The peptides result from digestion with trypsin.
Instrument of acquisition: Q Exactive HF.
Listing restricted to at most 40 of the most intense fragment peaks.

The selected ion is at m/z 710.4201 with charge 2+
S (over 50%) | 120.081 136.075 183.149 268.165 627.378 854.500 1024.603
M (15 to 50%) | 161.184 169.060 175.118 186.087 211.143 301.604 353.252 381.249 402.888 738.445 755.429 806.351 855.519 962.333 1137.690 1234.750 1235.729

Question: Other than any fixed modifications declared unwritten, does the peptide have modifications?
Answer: No, none.

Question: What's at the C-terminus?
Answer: Arginine (R).

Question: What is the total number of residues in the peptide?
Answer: Length: 13 residues.

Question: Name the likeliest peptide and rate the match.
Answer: GQPLGLVQPEILR
Confidence: high

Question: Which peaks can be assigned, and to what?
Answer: 183.149 int. PL-CO, 1024.603 y9, 268.165 int. PLG, 854.500 y7, 627.378 y5, 1234.750 y11, 186.087 b2, 381.249 int. PLGL, 755.429 y6, 175.118 y1, 211.143 int. PL, 169.060 b2-NH3, 1137.690 y10